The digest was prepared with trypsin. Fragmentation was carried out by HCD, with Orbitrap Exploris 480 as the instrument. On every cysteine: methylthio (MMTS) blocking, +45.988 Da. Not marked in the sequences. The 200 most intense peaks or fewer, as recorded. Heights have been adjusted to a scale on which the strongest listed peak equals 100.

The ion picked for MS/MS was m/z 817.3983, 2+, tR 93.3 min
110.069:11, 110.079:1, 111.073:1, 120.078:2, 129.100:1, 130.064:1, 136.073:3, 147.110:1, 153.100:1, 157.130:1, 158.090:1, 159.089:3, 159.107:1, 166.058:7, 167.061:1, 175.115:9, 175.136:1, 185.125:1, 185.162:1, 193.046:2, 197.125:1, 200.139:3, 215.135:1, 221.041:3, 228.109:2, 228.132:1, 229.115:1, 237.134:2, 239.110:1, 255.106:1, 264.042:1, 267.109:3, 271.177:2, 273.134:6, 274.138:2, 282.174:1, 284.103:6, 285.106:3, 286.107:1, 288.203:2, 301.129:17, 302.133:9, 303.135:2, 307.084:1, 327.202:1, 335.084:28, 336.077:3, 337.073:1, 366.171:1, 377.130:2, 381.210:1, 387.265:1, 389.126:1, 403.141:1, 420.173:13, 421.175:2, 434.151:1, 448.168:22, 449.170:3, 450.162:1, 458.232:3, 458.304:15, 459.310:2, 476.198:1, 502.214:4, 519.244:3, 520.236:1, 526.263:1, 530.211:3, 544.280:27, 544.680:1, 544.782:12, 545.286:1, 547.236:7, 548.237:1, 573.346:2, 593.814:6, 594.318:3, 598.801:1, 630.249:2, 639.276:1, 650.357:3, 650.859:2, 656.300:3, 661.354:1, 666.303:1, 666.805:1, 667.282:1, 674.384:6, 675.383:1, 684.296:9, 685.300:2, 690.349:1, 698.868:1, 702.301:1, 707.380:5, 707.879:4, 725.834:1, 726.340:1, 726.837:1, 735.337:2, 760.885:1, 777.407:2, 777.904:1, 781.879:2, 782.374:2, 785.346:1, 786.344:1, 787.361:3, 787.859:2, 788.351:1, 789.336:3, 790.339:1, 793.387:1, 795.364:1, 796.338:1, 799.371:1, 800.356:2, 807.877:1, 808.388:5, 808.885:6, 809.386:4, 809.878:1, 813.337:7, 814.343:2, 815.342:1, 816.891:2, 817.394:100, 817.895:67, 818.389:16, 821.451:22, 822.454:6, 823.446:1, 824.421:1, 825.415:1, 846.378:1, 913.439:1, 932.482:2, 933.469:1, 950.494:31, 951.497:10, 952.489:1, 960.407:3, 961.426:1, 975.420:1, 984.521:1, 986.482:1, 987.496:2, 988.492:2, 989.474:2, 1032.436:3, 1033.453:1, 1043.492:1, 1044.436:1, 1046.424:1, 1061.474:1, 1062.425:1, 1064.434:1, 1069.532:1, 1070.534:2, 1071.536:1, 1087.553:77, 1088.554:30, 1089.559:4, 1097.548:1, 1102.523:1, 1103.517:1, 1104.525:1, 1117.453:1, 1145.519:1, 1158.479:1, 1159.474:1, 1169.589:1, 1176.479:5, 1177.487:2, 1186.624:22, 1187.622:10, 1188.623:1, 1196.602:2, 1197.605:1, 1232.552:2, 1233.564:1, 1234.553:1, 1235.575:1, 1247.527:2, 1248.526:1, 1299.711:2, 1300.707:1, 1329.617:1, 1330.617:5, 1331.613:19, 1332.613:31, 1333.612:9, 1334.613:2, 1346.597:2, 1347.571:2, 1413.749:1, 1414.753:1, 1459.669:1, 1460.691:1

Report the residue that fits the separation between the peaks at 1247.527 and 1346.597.
The spacing of 99.070 matches valine (V), whose residue mass is 99.068.

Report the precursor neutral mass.
First m/z − 1.00728, then × 2: 1632.782 Da.

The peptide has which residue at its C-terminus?
Arginine, symbol R.

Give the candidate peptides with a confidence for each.
* ACNLVHEFTDAVIR (0.99)

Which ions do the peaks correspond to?
110.07	imm(H)
111.07	imm(H) 13C
158.09	y(1)-NH3
193.05	a(2)
221.04	b(2)
237.13	internal VH
267.11	internal HE
271.18	y(2)-NH3
288.20	y(2)
327.20	internal NLV
335.08	b(3)
377.13	internal CNL
420.17	a(4)
421.18	a(4) 13C
448.17	b(4)
449.17	b(4) 13C
458.30	y(4)
459.31	y(4) 13C
476.20	internal CNLV
519.24	a(5)
530.21	b(5)-NH3
544.28	y(9)^2
544.78	y(9)^2 13C
545.29	y(9)^2 13C2
547.24	b(5)
548.24	b(5) 13C
593.81	y(10)^2
594.32	y(10)^2 13C
650.36	y(11)^2
650.86	y(11)^2 13C
656.30	a(6)
674.38	y(6)
675.38	y(6) 13C
684.30	b(6)
685.30	b(6) 13C
698.87	y(12)-NH3^2
707.38	y(12)^2
707.88	y(12)^2 13C
781.88	y(13)^2
782.37	y(13)^2 13C
785.35	a(7)
786.34	a(7) 13C
808.39	prec-H2O^2
808.89	prec-NH3^2
809.39	prec-NH3^2 13C
813.34	b(7)
814.34	b(7) 13C
815.34	b(7) 13C2
817.39	prec^2
817.90	prec^2 13C
821.45	y(7)
822.45	y(7) 13C
932.48	y(8)-H2O
933.47	y(8)-NH3
950.49	y(8)
951.50	y(8) 13C
960.41	b(8)
1044.44	b(9)-NH3
1070.53	y(9)-NH3
1071.54	y(9)-NH3 13C
1087.55	y(9)
1088.55	y(9) 13C
1089.56	y(9) 13C2
1158.48	b(10)-H2O
1159.47	b(10)-H2O 13C
1169.59	y(10)-NH3
1176.48	b(10)
1177.49	b(10) 13C
1186.62	y(10)
1187.62	y(10) 13C
1188.62	y(10) 13C2
1247.53	b(11)
1248.53	b(11) 13C
1299.71	y(11)
1300.71	y(11) 13C
1346.60	b(12)
1413.75	y(12)
1414.75	y(12) 13C
1459.67	b(13)

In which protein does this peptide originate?
Cytochrome P450 4F1 (Cyp4f1, P33274), residues 259 to 272.